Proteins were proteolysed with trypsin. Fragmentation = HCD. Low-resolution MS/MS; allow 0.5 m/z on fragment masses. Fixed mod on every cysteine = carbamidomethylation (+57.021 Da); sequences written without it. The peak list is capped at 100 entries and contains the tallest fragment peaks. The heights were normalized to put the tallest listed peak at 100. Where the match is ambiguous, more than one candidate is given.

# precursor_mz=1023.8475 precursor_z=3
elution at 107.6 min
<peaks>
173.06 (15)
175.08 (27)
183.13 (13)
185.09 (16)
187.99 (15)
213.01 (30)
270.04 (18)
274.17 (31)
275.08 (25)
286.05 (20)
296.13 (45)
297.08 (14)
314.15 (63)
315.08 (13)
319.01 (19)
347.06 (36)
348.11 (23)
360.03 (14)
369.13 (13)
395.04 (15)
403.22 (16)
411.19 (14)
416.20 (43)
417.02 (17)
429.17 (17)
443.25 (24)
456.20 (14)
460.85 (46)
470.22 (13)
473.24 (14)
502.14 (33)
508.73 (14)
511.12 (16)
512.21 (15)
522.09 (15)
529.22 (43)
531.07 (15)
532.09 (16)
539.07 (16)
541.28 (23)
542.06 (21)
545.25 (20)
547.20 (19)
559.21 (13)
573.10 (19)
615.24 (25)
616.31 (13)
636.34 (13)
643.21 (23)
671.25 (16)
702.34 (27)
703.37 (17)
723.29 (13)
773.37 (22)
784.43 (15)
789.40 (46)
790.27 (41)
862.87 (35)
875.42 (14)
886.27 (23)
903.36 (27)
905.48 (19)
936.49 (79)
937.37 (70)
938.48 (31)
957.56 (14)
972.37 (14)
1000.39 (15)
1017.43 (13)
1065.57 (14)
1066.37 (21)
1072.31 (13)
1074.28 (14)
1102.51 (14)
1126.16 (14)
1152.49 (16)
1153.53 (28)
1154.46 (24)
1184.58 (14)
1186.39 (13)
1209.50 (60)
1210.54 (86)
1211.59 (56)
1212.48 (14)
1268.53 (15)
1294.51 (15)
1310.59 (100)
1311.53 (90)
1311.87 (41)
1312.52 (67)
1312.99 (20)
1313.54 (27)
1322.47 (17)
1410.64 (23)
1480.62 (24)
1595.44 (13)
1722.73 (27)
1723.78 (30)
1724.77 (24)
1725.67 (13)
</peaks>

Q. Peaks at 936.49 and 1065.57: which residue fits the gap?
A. The spacing of 129.08 matches glutamate (E), whose residue mass is 129.04.

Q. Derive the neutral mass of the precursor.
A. The m/z less the proton mass (1.00728), all multiplied by 3, is 3068.521 Da.

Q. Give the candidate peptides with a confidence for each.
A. CWSIIENLAIFPDTVTGSEFSSLVEVR
Conf.: near certain
Other contenders: nothing close

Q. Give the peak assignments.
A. 175.08 y1, 274.17 y2, 319.01 a2, 347.06 b2, 403.22 y3, 502.14 y4, 529.22 b4-H2O, 547.20 b4, 615.24 y5, 616.31 y5 13C, 702.34 y6, 789.40 y7, 903.36 b7, 936.49 y8, 1065.57 y9, 1152.49 y10, 1184.58 b21++, 1209.50 y11, 1310.59 y12, 1311.53 y12 13C, 1722.73 y16, 1723.78 y16 13C

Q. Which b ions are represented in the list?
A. b2, b4, b7 and b21.

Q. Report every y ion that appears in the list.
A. y1, y2, y3, y4, y5, y6, y7, y8, y9, y10, y11, y12 and y16.

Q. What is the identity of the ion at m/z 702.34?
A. m/z 702.34 = y6; the last 6 residues (SLVEVR), charge 1+.